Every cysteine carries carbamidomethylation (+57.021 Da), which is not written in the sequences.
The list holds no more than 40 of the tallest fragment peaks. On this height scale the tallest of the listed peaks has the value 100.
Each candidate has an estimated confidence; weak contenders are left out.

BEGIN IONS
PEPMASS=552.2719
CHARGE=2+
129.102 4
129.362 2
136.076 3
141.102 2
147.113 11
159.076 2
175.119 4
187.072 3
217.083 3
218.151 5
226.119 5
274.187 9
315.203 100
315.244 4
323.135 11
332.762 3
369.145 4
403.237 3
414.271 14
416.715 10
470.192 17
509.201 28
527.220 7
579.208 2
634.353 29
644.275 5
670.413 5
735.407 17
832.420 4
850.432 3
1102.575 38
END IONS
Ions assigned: 129.102 [y1-H2O], 136.076 [imm. Y], 147.113 [y1], 159.076 [internal-TG], 187.072 [internal-AD], 217.083 [internal-DT], 218.151 [y2], 226.119 [a3], 315.203 [y3], 369.145 [b4], 414.271 [y4], 416.715 [y8-H2O^2], 470.192 [b5], 509.201 [b6-H2O], 634.353 [y6], 735.407 [y7], 832.420 [y8-H2O], 850.432 [y8]
Peptide candidates:
- [Gln->pyro-Glu]-QAADTGYVPAK (confidence 0.99)
Monoisotopic mass: 1102.5295 Da
Precursor mass error: -0.2 ppm
Bond coverage: 7 of 10
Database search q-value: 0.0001
Taxon: Trichoplusia ni
Neutral mass: 1102.529 Da
Stretches of unproven order: Q1-A3, G6-Y7

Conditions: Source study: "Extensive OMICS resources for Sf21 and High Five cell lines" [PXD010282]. Organisms in this study: Spodoptera frugiperda and Trichoplusia ni. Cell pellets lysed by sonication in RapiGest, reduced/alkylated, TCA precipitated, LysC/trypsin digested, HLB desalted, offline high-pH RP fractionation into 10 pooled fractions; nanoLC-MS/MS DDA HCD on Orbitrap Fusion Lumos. Recorded for this sample: strain: High Five; material: cells; extract: tryptic peptides, high pH reversed-phase prefractionated; method: MaxQuant Andromeda peak list, HCD FTMS. Digest: trypsin. Fragment peaks have been charge-reduced to 1+ wherever their charge could be determined.